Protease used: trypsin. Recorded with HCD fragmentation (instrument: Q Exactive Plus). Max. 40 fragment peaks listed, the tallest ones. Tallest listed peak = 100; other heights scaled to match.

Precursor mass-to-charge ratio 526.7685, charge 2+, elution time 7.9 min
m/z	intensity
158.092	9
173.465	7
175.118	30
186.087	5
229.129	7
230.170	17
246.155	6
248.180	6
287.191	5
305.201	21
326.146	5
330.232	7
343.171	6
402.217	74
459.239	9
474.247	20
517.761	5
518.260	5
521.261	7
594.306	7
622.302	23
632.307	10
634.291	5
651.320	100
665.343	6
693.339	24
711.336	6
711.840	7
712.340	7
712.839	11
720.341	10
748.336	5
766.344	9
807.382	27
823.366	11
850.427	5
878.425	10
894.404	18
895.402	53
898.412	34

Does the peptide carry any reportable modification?
Yes, it carries a TMT 6/10/11-plex tag on the N-terminus and deamidation on N2.

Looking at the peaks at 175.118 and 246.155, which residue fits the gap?
Gap 71.037: alanine (A), residue mass 71.037.

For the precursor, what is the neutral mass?
The neutral mass is 1051.522 Da, from (m/z − 1.00728) × 2.

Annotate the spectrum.
  158.092 y_1-17
  175.118 y_1
  186.087 int(AN)
  229.129 y_2-17
  230.170 tag ion
  246.155 y_2
  287.191 b_1
  343.171 y_3-17
  402.217 b_2
  459.239 b_3
  517.761 precursor-18^2
  518.260 precursor-17^2
  594.306 a_4
  622.302 b_4
  634.291 y_6-17
  651.320 y_6
  665.343 a_5
  693.339 b_5
  766.344 y_7
  807.382 b_6
  850.427 a_7
  878.425 b_7

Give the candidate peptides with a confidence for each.
(+229.16)-GN(+0.98)GYANAR
Confidence: 99%

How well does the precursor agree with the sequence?
Calculation gives m/z 526.7698, hence an error of -2.4 ppm.

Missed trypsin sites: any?
Zero.

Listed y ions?
y1, y2, y6 and y7.

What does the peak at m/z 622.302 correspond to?
The ion observed at m/z 622.302 is b_4. It represents the first 4 residues (GNGY), charge 1+.